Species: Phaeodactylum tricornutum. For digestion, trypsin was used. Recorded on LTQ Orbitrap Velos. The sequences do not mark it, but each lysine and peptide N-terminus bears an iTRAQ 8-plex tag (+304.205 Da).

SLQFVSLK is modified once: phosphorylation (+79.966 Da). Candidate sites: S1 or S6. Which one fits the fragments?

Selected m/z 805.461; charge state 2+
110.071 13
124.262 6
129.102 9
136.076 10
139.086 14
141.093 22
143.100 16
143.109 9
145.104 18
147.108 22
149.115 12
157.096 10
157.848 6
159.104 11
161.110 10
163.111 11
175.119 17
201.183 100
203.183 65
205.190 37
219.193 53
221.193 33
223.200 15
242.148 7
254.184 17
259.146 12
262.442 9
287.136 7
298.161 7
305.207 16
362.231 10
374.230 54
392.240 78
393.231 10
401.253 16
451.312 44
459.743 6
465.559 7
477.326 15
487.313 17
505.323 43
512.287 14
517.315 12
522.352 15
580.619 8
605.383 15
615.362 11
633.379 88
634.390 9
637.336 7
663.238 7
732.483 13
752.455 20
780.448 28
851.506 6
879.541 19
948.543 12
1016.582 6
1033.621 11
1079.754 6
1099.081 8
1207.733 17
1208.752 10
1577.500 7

b(1) at 392.240, b(2) at 505.323 and b(3) at 633.379 can be explained by S6 but not by S1. Result: site S6, SLQFVS(+79.97)LK.

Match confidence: 0.99
Annotated peaks: 305.207 = intact tag; 392.240 = b(1); 451.312 = y(1); 477.326 = a(2); 487.313 = b(2)-H2O; 505.323 = b(2); 605.383 = a(3); 633.379 = b(3); 732.483 = y(4)-H3PO4; 752.455 = a(4); 780.448 = b(4); 879.541 = y(5)-H3PO4; 948.543 = b(6)-H3PO4